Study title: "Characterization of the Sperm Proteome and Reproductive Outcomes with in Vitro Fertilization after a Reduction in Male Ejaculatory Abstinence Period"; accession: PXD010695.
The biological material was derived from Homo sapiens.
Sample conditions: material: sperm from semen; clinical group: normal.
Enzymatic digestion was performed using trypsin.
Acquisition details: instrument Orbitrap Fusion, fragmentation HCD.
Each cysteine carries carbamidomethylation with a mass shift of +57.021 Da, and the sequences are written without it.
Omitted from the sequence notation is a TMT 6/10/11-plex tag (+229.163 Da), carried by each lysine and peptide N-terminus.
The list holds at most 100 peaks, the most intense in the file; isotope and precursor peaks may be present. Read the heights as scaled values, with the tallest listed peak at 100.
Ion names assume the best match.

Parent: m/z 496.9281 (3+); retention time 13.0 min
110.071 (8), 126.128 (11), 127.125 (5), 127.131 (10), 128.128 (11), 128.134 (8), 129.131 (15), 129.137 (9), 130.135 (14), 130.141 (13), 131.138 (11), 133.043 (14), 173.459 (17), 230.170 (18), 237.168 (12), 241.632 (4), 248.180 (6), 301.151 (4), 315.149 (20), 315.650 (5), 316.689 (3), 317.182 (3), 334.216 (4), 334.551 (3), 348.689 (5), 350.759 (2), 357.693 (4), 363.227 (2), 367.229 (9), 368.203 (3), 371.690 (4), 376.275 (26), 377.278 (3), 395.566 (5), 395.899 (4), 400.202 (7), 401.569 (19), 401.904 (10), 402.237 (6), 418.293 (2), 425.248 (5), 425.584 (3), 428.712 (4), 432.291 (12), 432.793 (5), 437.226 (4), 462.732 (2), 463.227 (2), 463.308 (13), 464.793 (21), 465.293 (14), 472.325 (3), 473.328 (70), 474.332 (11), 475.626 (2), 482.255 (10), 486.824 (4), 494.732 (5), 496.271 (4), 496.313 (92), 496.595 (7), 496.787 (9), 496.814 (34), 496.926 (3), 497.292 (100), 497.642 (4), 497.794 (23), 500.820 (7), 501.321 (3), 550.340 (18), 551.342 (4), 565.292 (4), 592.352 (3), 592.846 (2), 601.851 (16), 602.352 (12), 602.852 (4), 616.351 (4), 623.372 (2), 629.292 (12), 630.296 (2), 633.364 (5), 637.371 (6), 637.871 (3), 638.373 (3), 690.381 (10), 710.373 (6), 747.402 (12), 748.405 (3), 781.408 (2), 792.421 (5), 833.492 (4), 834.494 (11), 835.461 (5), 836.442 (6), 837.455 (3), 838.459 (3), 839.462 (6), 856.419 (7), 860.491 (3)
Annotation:
* 376.275 = y1
* 473.328 = y2
* 237.168 = y2 2+
* 633.364 = y3
* 317.182 = y3 2+
* 690.381 = y4
* 747.402 = y5
* 860.491 = y6
* 367.229 = b1
* 482.255 = b2
* 241.632 = b2 2+
* 629.292 = b3
* 315.149 = b3 2+
* 371.690 = b4 2+
* 400.202 = b5 2+
* 856.419 = b6
* 428.712 = b6 2+
* 565.292 = b3-CH4SO
* 792.421 = b6-CH4SO
* 496.926 = precursor 3+
* 110.071 = immonium H
* 133.043 = immonium C(cam)
* 230.170 = tag ion
* 126.128 = reporter
* 127.125 = reporter
* 127.131 = reporter
* 128.128 = reporter
* 128.134 = reporter
* 129.131 = reporter
* 129.137 = reporter
* 130.135 = reporter
* 130.141 = reporter
* 131.138 = reporter
* 315.650 = b3 2+ M+1
* 377.278 = y1 M+1
* 474.332 = y2 M+1
* 630.296 = b3 M+1
* 748.405 = y5 M+1
Best match: HN(deam)M(ox)LGGCPK
Estimated probability: 99%
Other possibilities: nothing close
PTMs: deamidation on N2 and oxidation on M3
Formula: C57[13C]8H107N15[15N]2O18S2
Calculated monoisotopic mass: 1487.7631 Da
Precursor error: -0.4 ppm
Explained intensity: 40%
Cleavages seen: 8 of 8
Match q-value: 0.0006
Organism: Schistosoma japonicum